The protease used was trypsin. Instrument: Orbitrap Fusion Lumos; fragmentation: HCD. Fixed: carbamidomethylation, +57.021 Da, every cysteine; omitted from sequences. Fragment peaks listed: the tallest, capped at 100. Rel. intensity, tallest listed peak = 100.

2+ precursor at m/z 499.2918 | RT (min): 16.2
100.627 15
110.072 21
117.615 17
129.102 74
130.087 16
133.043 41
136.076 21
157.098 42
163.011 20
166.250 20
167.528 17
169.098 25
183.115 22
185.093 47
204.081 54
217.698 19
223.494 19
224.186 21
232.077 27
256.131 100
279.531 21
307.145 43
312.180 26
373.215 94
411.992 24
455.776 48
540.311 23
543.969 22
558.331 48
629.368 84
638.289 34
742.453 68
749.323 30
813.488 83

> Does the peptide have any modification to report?
None.

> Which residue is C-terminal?
Residue: lysine (K).

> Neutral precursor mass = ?
Neutral mass: 996.569 Da; formula: (m/z − 1.00728) × 2.

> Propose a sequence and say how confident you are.
SPALAGKPEK - secure

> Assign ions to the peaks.
129.102 y1-H2O | 130.087 y1-NH3 | 157.098 a2 | 169.098 int PA | 185.093 b2 | 256.131 b3 | 373.215 y3 | 455.776 y9^2+ | 558.331 y5 | 629.368 y6 | 742.453 y7 | 813.488 y8

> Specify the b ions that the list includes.
b2 and b3.